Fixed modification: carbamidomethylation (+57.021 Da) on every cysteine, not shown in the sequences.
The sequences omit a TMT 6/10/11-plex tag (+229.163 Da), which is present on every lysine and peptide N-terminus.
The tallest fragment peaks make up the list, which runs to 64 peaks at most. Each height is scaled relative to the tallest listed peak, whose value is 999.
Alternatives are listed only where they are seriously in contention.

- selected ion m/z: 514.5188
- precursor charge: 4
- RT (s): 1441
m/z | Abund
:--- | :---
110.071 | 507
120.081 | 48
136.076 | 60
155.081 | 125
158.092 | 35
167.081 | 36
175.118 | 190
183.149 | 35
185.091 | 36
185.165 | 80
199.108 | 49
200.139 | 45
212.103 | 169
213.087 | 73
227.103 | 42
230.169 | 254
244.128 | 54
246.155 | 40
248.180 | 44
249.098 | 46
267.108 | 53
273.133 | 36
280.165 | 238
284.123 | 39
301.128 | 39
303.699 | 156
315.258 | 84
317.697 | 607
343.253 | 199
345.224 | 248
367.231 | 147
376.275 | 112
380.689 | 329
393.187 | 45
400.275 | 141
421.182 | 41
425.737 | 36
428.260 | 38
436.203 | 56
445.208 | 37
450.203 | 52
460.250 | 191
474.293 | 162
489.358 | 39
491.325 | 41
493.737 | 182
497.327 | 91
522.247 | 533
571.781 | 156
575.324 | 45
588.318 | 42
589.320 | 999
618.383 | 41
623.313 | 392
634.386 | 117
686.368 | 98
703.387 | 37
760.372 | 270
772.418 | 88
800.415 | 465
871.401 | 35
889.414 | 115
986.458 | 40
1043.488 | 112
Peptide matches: {"IMDPNIVGPEHYDVAR": 0.99}
Modifications: only the fixed ones; Calculated monoisotopic mass: 2054.0458 Da; Error: +0.1 ppm; Share of listed intensity explained: 75%; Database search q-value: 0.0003; Residues the ladder does not order: none
Marked peaks: {"Imm-H": 110.07, "Imm-Y": 136.08, "internal GP": 155.08, "y1-NH3": 158.09, "y1": 175.12, "internal DP-CO": 185.09, "internal PE-CO": 199.11, "internal PN": 212.10, "internal DP": 213.09, "internal PE": 227.10, "intact tag": 230.17, "y2": 246.16, "internal EH-H2O": 249.10, "internal EH": 267.11, "internal HY-CO": 273.13, "internal GPE": 284.12, "internal HY": 301.13, "a1": 315.26, "b1": 343.25, "y3": 345.22, "internal IVGP": 367.23, "y6++": 380.69, "internal GPEH": 421.18, "y7-H2O++": 436.20, "y7++": 445.21, "y4": 460.25, "b2": 474.29, "y8++": 493.74, "y9++": 522.25, "y10++": 571.78, "b3": 589.32, "y5": 623.31, "b4": 686.37, "y6": 760.37, "a5": 772.42, "b5": 800.42, "y7-H2O": 871.40, "y7": 889.41, "y8": 986.46, "y9": 1043.49}

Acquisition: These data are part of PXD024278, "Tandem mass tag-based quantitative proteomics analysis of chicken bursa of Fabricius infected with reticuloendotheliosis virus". Material from Gallus gallus was analysed. The study examines how reticuloendotheliosis virus infection changes the proteome of the chicken bursa of Fabricius over time. Uninfected control chickens were compared with chickens 7, 14, 21 and 28 days after intraperitoneal infection, three chickens per group, using TMT labelling with all groups pooled in each multiplexed set. Experimental condition: strain: specific-pathogen-free chicken; material: bursa of Fabricius; fraction: 8. Proteolysis: trypsin. Precursors were fragmented using HCD; instrument: Q Exactive Plus.